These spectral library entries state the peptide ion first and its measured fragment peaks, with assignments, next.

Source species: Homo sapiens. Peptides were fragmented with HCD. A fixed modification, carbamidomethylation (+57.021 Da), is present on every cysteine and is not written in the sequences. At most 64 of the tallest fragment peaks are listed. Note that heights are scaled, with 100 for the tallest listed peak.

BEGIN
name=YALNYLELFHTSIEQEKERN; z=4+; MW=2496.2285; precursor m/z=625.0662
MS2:
101.071 | 6% <immonium Q> / 102.055 | 10% <immonium E> / 110.071 | 19% <immonium H> /
119.049 | 3% / 120.081 | 22% <immonium F> / 129.102 | 13% /
130.065 | 4% / 136.076 | 100% <immonium Y> / 143.117 | 3% /
157.133 | 13% <internal-AL-CO> / 173.127 | 3% / 175.119 | 5% /
183.113 | 3% / 185.127 | 4% <internal-AL> / 207.112 | 37% <a_2> /
221.083 | 20% / 225.042 | 12% / 228.135 | 19% <internal-LN> /
235.107 | 31% <b_2> / 239.094 | 28% / 243.133 | 3% <internal-LE> /
249.159 | 12% <internal-YL-CO> / 250.118 | 12% / 251.151 | 4% /
277.154 | 5% <internal-YL> / 278.115 | 3% / 295.103 | 20% /
296.103 | 4% / 299.061 | 6% / 304.160 | 5% /
348.191 | 4% <b_3> / 369.120 | 6% / 375.173 | 3% /
379.168 | 3% / 379.211 | 3% / 391.194 | 5% <internal-LNY> /
393.194 | 4% <y_6-H2O++> / 404.735 | 14% / 546.300 | 12% <y_4> /
547.311 | 3% / 569.540 | 3% / 649.317 | 4% /
668.319 | 4% / 675.338 | 18% <y_5> / 685.833 | 4% <y_11++> /
803.394 | 13% <y_6> / 808.453 | 17% / 816.414 | 5% /
856.976 | 4% / 871.422 | 9% <y_14-H2O++> / 872.544 | 5% /
880.426 | 14% <y_14++> / 890.447 | 3% / 928.438 | 4% <y_15-NH3++> /
932.428 | 5% <y_7> / 936.961 | 13% <y_15++> / 937.477 | 5% /
939.936 | 4% / 1018.497 | 13% <y_16++> / 1024.485 | 4% /
1075.515 | 5% <y_17++> / 1132.554 | 6% <y_9> / 1233.588 | 3% <y_10> /
1234.587 | 6%
END
Conf.: high

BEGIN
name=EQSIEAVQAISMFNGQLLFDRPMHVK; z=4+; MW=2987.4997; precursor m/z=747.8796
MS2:
210.023 | 6% / 212.103 | 6% / 214.125 | 7% /
215.137 | 7% / 228.134 | 21% <internal-VQ> / 233.165 | 6% /
240.097 | 7% <b_2-H2O> / 251.121 | 6% / 270.145 | 6% /
271.140 | 21% / 283.141 | 6% / 325.187 | 6% /
327.129 | 11% <b_3-H2O> / 336.138 | 8% / 379.189 | 30% /
381.175 | 6% / 384.221 | 9% <y_6++> / 385.182 | 37% /
428.210 | 6% <internal-EAVQ> / 434.215 | 6% / 440.213 | 10% <b_4-H2O> /
483.290 | 6% / 502.292 | 7% / 611.333 | 7% <y_5> /
628.343 | 8% <y_10++> / 640.290 | 7% <b_6-H2O> / 658.306 | 23% <b_6> /
687.388 | 6% / 692.366 | 6% / 696.351 | 6% /
699.365 | 9% / 720.880 | 6% <y_12++> / 721.387 | 10% <y_12++ M+1> /
739.368 | 20% <b_7-H2O> / 757.361 | 9% <b_7> / 767.435 | 8% <y_6> /
777.904 | 20% <y_13++> / 808.415 | 7% / 809.440 | 6% /
838.402 | 6% / 851.442 | 27% <y_14++> / 851.955 | 34% /
913.481 | 8% / 916.966 | 10% <y_15++> / 938.466 | 10% <b_9-H2O> /
949.487 | 6% / 952.009 | 6% / 952.516 | 10% /
956.463 | 21% <b_9> / 960.483 | 100% <y_16++> / 1011.519 | 22% <y_8-H2O> /
1017.021 | 38% <y_17++> / 1029.534 | 19% <y_8> / 1030.075 | 11% /
1030.563 | 11% / 1044.569 | 8% / 1052.547 | 30% <y_18++> /
1096.558 | 10% / 1110.588 | 22% / 1117.076 | 6% /
1142.603 | 9% <y_9> / 1196.572 | 6% / 1255.702 | 12% <y_10> /
1554.804 | 6% <y_13>
END
Conf.: high

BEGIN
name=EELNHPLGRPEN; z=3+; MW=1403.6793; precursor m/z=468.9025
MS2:
110.072 | 18% <immonium H> / 122.082 | 2% / 129.056 | 2% /
129.066 | 5% / 130.050 | 2% / 133.061 | 4% <y_1> /
136.076 | 2% / 167.082 | 7% / 183.150 | 4% /
195.077 | 19% / 197.129 | 3% / 207.088 | 3% /
213.088 | 16% / 223.071 | 1% / 224.114 | 5% <internal-NH-CO> /
227.102 | 2% <internal-PE> / 228.134 | 3% <internal-LN> / 231.098 | 7% <a_2> /
235.083 | 20% / 235.119 | 2% <internal-HP> / 241.082 | 21% <b_2-H2O> /
252.110 | 39% <internal-NH> / 259.093 | 4% <b_2> / 263.078 | 2% /
308.162 | 5% / 347.184 | 5% / 348.170 | 5% /
354.166 | 2% <b_3-H2O> / 359.155 | 5% <y_3> / 365.194 | 18% <internal-LNH> /
382.873 | 4% <y_10+++> / 383.204 | 5% <internal-RPE> / 391.712 | 21% <y_7++> /
424.267 | 3% <internal-PLGR> / 434.254 | 1% / 442.723 | 3% /
451.240 | 6% <y_8-H2O++> / 451.733 | 5% <y_8-NH3++> / 460.242 | 21% <y_8++> /
476.226 | 1% / 499.750 | 3% / 500.236 | 6% /
508.751 | 18% <y_9-NH3++> / 516.788 | 3% / 517.264 | 33% <y_9++> /
522.748 | 11% / 555.255 | 4% <y_5-NH3> / 556.282 | 1% /
556.783 | 6% / 560.254 | 1% / 565.294 | 20% <y_10-NH3++> /
572.281 | 21% <y_5> / 573.806 | 29% <y_10++> / 579.289 | 4% /
605.269 | 3% <b_5-H2O> / 620.808 | 3% / 629.320 | 3% <y_11-H2O++> /
629.819 | 5% <y_11-NH3++> / 638.326 | 3% <y_11++> / 650.359 | 4% <internal-PLGRPE> /
668.357 | 3% / 685.365 | 12% <y_6> / 765.390 | 20% <y_7-NH3> /
782.416 | 100% <y_7>
END
Conf.: high

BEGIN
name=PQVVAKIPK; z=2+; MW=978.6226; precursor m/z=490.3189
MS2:
110.072 | 11% / 115.087 | 24% / 116.071 | 3% /
120.081 | 4% / 129.102 | 62% <y_1-H2O> / 130.086 | 16% <y_1-NH3> /
136.076 | 16% / 147.112 | 19% <y_1> / 166.060 | 3% /
175.119 | 17% / 198.124 | 15% <a_2> / 199.180 | 35% /
200.140 | 17% <internal-AK> / 206.099 | 4% / 209.130 | 2% /
213.087 | 3% / 226.119 | 100% <b_2> / 226.154 | 32% <y_2-H2O> /
227.175 | 3% / 244.165 | 74% <y_2> / 248.159 | 10% /
251.121 | 21% / 280.999 | 3% / 299.205 | 4% <internal-VAK> /
313.222 | 3% <internal-AKI> / 313.682 | 3% / 325.187 | 40% <b_3> /
347.231 | 4% / 348.649 | 3% / 351.219 | 3% /
357.248 | 14% <y_3> / 359.203 | 12% / 360.722 | 3% /
394.281 | 5% / 396.221 | 4% / 398.274 | 15% <internal-VVAK> /
412.291 | 24% <internal-VAKI> / 424.257 | 5% <b_4> / 432.785 | 5% /
433.282 | 11% <y_8-NH3++> / 449.679 | 13% / 472.802 | 5% /
483.364 | 4% / 484.213 | 20% / 493.349 | 13% /
495.292 | 13% <b_5> / 508.324 | 3% / 509.306 | 3% /
511.361 | 44% / 516.756 | 6% / 549.290 | 6% /
556.378 | 6% <y_5> / 588.311 | 6% / 622.791 | 26% /
623.389 | 12% <b_6> / 655.451 | 15% <y_6> / 696.292 | 5% /
702.352 | 35% / 718.457 | 11% <b_7-H2O> / 737.478 | 5% /
754.518 | 30% <y_7> / 762.844 | 3% / 898.347 | 23% /
997.410 | 4%
END
Conf.: high